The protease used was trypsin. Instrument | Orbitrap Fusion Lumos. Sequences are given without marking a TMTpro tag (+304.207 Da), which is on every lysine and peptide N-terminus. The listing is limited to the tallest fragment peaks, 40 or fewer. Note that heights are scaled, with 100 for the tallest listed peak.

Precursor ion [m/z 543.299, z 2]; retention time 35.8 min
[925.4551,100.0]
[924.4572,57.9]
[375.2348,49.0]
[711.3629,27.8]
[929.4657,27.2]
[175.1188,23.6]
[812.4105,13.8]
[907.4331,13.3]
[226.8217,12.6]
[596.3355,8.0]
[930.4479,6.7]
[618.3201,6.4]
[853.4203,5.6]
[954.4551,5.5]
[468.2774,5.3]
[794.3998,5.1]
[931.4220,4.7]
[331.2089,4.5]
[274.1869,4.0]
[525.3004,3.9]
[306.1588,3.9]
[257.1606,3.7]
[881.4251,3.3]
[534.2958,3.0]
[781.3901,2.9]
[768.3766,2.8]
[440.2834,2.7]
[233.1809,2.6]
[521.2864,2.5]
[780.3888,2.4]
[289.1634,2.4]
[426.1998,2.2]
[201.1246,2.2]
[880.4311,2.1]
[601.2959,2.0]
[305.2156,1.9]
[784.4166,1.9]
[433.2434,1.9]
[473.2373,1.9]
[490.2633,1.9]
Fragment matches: 175.1188: y1 | 257.1606: y2-NH3 | 274.1869: y2 | 305.2156: intact tag | 375.2348: y3 | 440.2834: a1 | 468.2774: b1 | 473.2373: y4-NH3 | 490.2633: y4 | 525.3004: b2 | 534.2958: precursor-H2O^2+ | 596.3355: b3 | 601.2959: y6-NH3 | 618.3201: y6 | 711.3629: b4 | 784.4166: a5 | 794.3998: b5-H2O | 812.4105: b5
Candidate sequences:
1. YGADTVR	99%
Mods: only the fixed ones; Chemical formula: C41[13C]7H77N11[15N]2O15; Theoretical neutral mass: 1084.5838 Da; Intensity explained: 38%; Bonds covered: 6 of 6; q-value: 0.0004; Precursor neutral mass: 1084.583 Da; Residues whose order the peaks leave open: none